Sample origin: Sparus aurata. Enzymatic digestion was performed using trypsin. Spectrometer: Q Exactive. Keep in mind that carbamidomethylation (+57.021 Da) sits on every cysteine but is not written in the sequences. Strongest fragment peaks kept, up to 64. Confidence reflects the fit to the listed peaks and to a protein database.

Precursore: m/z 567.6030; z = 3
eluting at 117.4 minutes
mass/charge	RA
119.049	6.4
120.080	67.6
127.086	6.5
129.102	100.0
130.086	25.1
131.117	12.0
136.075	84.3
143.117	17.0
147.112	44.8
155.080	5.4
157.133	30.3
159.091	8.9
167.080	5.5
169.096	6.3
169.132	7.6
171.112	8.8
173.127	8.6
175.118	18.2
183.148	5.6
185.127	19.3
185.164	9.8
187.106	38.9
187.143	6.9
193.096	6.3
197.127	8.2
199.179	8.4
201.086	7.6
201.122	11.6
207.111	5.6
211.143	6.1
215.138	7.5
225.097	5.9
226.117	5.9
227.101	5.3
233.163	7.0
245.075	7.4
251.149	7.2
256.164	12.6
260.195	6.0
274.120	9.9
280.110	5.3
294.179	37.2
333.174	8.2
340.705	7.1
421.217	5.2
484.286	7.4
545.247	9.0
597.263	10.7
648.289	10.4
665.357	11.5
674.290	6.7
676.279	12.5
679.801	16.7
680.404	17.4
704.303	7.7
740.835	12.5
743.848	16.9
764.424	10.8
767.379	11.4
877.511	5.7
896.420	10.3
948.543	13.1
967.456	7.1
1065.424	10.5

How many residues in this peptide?
The peptide has 14 residues.

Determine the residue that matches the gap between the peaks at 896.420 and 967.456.
A residue mass of 71.037, that of alanine (A), matches the observed gap of 71.036.

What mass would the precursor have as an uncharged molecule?
1699.787 Da [(m/z − 1.00728) × 3].

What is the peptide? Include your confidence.
DVKDEFAEAMRDFK
Conf.: high

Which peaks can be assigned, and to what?
129.10 y1-H2O; 120.08 imm F; 147.11 y1; 187.11 a2; 294.18 y2; 130.09 y1-NH3; 743.85 y12²⁺; 679.80 y11²⁺; 767.38 y6; 896.42 y7; 704.30 b12²⁺; 967.46 y8

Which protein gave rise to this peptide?
Tripeptidyl-peptidase 2 (TPP2, A0A671TKE1), residues 1030 to 1043.

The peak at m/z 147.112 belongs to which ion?
That peak, m/z 147.112, is y1: the last residue (K), charge 1+.

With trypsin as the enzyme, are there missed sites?
The number of missed sites is 2: after K3 and R11.